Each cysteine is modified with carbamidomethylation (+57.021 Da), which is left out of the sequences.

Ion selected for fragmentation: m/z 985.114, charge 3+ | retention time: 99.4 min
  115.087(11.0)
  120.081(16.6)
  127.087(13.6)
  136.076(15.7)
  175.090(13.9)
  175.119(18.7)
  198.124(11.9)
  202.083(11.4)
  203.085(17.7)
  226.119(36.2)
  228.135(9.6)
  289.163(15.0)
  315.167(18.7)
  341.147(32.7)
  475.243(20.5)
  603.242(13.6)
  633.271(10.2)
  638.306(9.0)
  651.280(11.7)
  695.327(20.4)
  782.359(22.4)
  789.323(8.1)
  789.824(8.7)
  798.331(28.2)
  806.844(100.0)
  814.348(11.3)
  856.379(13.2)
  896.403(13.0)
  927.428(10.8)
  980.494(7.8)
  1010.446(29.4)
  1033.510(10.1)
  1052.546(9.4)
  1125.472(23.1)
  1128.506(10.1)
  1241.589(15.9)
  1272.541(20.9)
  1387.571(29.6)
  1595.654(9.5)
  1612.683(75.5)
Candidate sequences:
- AMAETFYLSNIVPQDFDNNSGYWNR isolated at M+1 0.90
Mods: none; Formula: C132H186N34O42S; Theoretical neutral mass: 2951.3185 Da; Matched intensity: 91%; Bonds covered: 18 of 24; Protein match: Nuclease EXOG, mitochondrial (EXOG, Q9Y2C4); Position in protein: 153-177; Organism: Homo sapiens; Measured neutral mass: 2952.320 Da (M+1 peak)
Assigned peaks:
120.081  imm(F)
136.076  imm(Y)
175.090  a2+
175.119  y1+
198.124  internal PQ-CO
202.083  internal SN
203.085  b2+
226.119  internal PQ
228.135  internal NI
289.163  y2+
315.167  internal LSN
341.147  internal PQD
475.243  y3+
603.242  internal PQDFD
633.271  b6-H2O+
638.306  y4+
651.280  b6+
695.327  y5+
782.359  y6+
798.331  y13-NH3++
806.844  y13++
814.348  b7+
856.379  y14++
896.403  y7+
927.428  b8+
1010.446  y8+
1125.472  y9+
1128.506  b10+
1241.589  b11+
1272.541  y10+
1387.571  y11+
1595.654  y13-NH3+
1612.683  y13+

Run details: Organism: Homo sapiens. Experimental condition: material: bladder tissue; method: LC-MS/MS, Q Exactive HF. For digestion, trypsin was used. Ion dissociation was performed by HCD.